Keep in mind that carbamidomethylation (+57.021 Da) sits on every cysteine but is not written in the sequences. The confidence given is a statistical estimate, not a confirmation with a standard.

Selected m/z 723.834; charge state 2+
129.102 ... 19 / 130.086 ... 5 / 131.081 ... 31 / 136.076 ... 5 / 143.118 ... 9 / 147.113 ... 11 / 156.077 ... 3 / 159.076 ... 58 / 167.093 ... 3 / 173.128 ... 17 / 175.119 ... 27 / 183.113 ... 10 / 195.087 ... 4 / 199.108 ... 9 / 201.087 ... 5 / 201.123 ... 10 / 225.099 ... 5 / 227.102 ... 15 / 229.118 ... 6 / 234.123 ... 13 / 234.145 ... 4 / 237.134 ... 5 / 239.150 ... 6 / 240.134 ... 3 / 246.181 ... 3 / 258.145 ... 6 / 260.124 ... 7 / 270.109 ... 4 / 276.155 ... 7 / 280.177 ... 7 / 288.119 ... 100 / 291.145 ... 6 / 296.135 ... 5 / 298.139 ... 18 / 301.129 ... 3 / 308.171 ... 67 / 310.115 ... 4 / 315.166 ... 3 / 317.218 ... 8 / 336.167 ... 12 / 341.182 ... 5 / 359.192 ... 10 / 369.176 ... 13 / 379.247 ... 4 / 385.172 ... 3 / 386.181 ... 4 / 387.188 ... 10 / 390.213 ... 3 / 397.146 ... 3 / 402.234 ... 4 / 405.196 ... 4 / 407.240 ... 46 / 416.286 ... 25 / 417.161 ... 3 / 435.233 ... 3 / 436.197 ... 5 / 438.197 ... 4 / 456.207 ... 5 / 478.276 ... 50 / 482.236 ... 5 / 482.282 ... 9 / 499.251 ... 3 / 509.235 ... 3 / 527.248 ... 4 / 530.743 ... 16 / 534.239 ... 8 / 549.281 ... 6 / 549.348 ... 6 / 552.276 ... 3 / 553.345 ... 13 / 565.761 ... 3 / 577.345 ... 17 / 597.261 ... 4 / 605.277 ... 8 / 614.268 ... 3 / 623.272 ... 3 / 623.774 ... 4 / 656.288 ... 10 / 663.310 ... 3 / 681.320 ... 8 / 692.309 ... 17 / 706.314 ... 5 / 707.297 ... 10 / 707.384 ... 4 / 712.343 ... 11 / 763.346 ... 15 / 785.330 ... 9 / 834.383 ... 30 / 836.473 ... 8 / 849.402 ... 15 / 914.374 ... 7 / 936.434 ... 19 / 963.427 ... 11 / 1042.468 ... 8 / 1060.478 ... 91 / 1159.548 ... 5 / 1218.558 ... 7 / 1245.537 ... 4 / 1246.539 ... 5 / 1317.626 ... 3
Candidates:
1) SAEVPEAASAEEQ[Deamidated]K (very high, 99%)
Modified residues: deamidation on Q13 | Elemental formula: C59H95N15O27 | Monoisotopic mass: 1445.6522 Da | Intensity explained: 45% | Backbone bonds with an ion: 12 of 13 | Protein match: cAMP-regulated phosphoprotein 19 (ARPP19, P56211) | Species: Homo sapiens | Measured neutral mass: 1445.653 Da
What each peak is:
  129.102 y1-H2O
  130.086 y1-NH3
  131.081 a2
  147.113 y1
  159.076 b2
  258.145 y2-H2O
  260.124 a3
  270.109 b3-H2O
  276.155 y2
  288.119 b3
  298.139 int. PEA
  359.192 a4
  369.176 b4-H2O
  387.188 b4
  405.196 y3
  417.161 int. SAEE
  456.207 int. PEAAS
  527.248 int. PEAASA
  530.743 y10++
  534.239 y4
  605.277 y5
  692.309 y6
  763.346 y7
  834.383 y8
  963.427 y9
  1042.468 b11
  1060.478 y10
  1159.548 y11

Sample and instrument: Organism of origin: Homo sapiens. Experimental condition: clinical group: histologically normal; time: fetal; material: brain; extract: basic reversed-phase peptide fractionation; method: basic reversed-phase fractionation, LTQ Orbitrap Elite; fraction: 18. The protein sample was treated with trypsin for digestion. Precursors were fragmented using HCD.